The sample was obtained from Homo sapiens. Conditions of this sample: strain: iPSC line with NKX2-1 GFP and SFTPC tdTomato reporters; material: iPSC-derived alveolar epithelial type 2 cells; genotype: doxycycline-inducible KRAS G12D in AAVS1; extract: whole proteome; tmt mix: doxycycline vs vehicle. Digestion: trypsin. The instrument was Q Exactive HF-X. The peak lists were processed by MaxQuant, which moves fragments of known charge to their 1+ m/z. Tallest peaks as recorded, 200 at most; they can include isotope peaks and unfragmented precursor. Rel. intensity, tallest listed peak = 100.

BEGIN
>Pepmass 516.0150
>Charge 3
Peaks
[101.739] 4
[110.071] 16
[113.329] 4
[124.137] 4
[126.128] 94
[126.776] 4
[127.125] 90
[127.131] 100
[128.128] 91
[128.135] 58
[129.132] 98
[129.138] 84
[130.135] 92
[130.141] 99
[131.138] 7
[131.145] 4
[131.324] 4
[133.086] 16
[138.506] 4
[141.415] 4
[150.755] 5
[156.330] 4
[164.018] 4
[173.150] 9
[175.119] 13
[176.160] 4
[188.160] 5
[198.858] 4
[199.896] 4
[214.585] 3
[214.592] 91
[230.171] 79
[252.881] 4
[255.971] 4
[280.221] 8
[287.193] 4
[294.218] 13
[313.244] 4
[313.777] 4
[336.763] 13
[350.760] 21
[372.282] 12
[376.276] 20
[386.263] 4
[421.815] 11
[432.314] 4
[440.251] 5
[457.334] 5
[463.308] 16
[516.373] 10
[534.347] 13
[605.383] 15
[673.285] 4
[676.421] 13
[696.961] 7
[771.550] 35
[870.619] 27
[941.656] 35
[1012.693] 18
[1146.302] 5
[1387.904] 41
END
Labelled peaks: 126.128 -> reporter, 127.125 -> reporter, 127.131 -> reporter, 128.128 -> reporter, 128.135 -> reporter, 129.132 -> reporter, 129.138 -> reporter, 130.135 -> reporter, 130.141 -> reporter, 131.138 -> reporter, 131.145 -> reporter, 230.171 -> tag ion, 294.218 -> b1^2+, 350.760 -> b2^2+, 376.276 -> y1, 463.308 -> y2, 534.347 -> y3, 605.383 -> y4, 676.421 -> y5, 771.550 -> b3, 870.619 -> b4, 941.656 -> b5, 1012.693 -> b6
Match: [TMT6plex]-K[TMT6plex]IAVAAASK[TMT6plex]
Probability: 0.99
Modified residues: a TMT 6/10/11-plex tag on the N-terminus, a TMT 6/10/11-plex tag on K1 and a TMT 6/10/11-plex tag on K9
Molecular formula: C62[13C]12H131N14[15N]3O17
Calculated monoisotopic mass: 1545.0222 Da
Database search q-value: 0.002
Organism: Homo sapiens
Observed mass: 1545.023 Da